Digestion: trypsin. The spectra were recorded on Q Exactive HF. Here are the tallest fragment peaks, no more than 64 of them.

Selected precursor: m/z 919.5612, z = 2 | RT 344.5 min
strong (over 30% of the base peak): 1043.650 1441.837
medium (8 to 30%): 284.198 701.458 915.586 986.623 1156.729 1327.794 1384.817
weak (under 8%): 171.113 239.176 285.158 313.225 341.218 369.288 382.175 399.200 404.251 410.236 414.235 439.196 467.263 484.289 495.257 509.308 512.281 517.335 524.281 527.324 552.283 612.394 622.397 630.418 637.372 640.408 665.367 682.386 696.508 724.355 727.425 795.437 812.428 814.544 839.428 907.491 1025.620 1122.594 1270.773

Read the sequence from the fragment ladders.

The precursor has m/z 919.5612 and charge 2+, which gives a neutral mass of 1837.108 Da.

Starting from water plus a proton (19.018), the y series reads from the C-terminus:
y? 404.251: +385.233 = a gap, not read here
y? 517.335: +113.084 = L/I
y? 630.418: +113.083 = L/I
y? 701.458: +71.040 = A
y? 814.544: +113.086 = L/I
y? 915.586: +101.042 = T
y? 986.623: +71.037 = A
y? 1043.650: +57.027 = G
y? 1156.729: +113.079 = L/I
y? 1270.773: +114.044 = N
y? 1327.794: +57.021 = G
y? 1384.817: +57.023 = G
y? 1441.837: +57.020 = G
Step from the last y ion to MH+: 396.28 = a gap, not read here

The b ladder begins at 1.007 (a proton) and is read from the N-terminus:
b2 171.113: +170.106 = a mass that would fit A + V, or G + L/I
b3 284.198: +113.085 = L/I
b? 682.386: +398.188 = a gap, not read here

Between the cleavages of b 284.198 and y 1441.837, by the precursor mass: 113.09 = L/I

These singly charged ions give only part of the sequence: (170.106 Da)LLGGGNLGATLALL(385.233 Da). L is written for L/I.

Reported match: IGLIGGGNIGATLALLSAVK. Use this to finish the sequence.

The gap of 170.106 is IG, calculated 170.106.
The gap of 385.233 is SAVK, calculated 385.233.
Its calculated mass is 1837.104 Da, and the precursor gives 1837.108.

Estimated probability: 99%
Assigned peaks: 1441.84: y_16; 1043.65: y_11; 1384.82: y_15; 1156.73: y_12; 915.59: y_9; 1327.79: y_14; 986.62: y_10; 701.46: y_7; 284.20: b_3; 1270.77: y_13; 630.42: y_6; 517.34: y_5; 665.37: b_8-17; 814.54: y_8; 404.25: y_4; 682.39: b_8; 171.11: b_2; 341.22: int. GLIG; 285.16: int. GNI